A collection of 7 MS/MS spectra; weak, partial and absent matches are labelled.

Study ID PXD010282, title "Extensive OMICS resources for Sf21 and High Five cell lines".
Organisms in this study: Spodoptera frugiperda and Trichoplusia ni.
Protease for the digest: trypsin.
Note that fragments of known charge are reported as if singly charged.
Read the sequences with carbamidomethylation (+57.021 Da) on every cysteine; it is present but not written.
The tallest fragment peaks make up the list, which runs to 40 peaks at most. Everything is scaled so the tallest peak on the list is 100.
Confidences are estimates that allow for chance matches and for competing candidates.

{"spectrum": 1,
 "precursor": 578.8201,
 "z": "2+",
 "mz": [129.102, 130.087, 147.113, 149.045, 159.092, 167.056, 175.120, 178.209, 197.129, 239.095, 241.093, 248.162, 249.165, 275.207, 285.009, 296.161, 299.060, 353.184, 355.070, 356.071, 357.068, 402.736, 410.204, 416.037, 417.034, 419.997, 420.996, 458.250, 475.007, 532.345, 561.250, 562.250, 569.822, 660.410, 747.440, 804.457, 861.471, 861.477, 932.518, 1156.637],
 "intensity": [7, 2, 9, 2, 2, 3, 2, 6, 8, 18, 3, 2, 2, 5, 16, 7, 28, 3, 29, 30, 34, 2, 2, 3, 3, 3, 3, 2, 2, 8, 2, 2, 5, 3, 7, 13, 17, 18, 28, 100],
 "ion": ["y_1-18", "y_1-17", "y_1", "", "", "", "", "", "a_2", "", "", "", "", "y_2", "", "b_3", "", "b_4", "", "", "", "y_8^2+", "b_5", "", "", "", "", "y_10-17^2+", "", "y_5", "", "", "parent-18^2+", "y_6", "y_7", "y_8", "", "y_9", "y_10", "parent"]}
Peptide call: [-17.0265]-QIAGGSQSGLKK [99%]
Neutral mass: 1155.626 Da

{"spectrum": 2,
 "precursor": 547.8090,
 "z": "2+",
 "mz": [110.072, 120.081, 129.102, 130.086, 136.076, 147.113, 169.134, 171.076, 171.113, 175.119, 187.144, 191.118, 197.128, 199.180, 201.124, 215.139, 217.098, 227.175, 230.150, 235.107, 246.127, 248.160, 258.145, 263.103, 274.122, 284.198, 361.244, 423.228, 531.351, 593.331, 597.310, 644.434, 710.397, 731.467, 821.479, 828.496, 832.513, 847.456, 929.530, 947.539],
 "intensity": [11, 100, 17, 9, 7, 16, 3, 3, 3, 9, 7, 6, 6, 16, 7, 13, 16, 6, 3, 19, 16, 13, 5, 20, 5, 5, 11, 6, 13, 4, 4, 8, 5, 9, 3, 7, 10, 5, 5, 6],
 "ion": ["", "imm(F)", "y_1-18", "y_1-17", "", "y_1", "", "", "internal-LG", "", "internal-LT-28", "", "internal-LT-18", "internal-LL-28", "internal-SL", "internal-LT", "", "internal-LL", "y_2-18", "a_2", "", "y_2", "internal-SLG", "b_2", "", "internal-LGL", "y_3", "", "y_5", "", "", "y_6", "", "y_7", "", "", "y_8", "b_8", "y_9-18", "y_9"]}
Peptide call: FDTSLGLLTK [99%]
Neutral mass: 1093.603 Da

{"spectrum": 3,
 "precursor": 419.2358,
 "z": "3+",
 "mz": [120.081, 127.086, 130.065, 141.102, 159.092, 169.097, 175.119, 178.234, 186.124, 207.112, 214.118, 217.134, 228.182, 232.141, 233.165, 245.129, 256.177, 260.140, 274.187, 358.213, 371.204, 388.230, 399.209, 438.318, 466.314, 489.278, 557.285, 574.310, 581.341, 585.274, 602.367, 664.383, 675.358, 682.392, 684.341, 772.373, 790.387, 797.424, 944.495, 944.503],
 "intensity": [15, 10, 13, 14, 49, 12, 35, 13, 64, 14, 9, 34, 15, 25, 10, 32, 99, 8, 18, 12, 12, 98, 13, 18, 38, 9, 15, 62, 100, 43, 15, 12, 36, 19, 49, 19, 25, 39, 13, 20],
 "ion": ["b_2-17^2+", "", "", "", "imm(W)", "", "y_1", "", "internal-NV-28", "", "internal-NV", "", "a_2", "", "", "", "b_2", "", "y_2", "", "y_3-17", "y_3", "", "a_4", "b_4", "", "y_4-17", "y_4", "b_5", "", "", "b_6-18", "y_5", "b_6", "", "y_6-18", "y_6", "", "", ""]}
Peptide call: RVPLDTWNVR [99%]
Protein's organism: Trichoplusia ni
Neutral mass: 1254.686 Da

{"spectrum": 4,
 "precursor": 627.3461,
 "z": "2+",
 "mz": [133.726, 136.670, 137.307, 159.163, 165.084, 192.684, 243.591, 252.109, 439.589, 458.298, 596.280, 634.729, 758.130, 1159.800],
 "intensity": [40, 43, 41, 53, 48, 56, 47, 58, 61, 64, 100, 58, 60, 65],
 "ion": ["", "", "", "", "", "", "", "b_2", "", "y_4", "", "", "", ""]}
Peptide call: NHLTSKDPTLK [60%] / other [40%]
Neutral mass: 1252.678 Da

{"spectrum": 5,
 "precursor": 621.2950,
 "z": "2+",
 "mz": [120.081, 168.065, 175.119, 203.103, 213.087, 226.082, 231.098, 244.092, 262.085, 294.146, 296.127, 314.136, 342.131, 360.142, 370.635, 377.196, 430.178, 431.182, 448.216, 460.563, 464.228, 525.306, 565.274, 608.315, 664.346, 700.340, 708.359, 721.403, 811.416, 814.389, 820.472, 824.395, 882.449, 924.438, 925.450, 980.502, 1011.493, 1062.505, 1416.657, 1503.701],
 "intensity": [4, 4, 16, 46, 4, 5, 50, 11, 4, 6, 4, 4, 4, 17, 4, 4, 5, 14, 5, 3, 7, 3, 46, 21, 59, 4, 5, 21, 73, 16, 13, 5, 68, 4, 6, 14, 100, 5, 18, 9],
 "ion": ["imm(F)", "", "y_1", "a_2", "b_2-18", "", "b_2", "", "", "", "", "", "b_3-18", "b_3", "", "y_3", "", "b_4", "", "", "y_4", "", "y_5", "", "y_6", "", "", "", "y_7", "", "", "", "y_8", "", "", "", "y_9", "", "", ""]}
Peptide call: TEEAFVTSAMR [99%]
Protein's organism: Trichoplusia ni
Neutral mass: 1240.575 Da

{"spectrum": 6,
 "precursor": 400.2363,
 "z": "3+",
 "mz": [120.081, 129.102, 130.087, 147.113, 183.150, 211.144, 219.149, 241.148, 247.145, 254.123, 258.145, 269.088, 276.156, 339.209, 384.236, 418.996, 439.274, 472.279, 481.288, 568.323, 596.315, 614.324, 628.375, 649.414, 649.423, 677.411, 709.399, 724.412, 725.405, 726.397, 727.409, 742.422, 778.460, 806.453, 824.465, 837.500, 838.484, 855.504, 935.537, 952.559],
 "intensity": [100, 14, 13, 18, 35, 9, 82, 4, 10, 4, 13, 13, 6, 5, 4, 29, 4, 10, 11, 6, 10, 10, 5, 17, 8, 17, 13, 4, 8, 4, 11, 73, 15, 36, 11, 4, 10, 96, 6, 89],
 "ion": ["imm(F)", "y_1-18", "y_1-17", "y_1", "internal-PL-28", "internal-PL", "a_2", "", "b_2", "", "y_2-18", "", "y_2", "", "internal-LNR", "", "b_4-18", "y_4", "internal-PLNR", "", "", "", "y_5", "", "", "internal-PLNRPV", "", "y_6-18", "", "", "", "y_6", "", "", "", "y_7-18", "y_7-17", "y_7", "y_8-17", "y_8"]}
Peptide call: FVPLNRPVEK [99%]
Protein's organism: Trichoplusia ni
Neutral mass: 1197.687 Da

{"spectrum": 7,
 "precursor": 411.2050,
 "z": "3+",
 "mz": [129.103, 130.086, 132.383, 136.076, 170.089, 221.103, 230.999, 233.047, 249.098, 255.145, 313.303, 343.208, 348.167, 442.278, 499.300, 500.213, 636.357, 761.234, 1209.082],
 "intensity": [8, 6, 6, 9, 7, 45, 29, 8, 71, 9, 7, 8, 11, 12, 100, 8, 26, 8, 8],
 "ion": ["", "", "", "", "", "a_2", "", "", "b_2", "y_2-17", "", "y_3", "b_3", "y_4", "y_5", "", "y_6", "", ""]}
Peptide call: [-17.0265]-QHVM[+15.9949]THGVAPR [99%]
Neutral mass: 1230.593 Da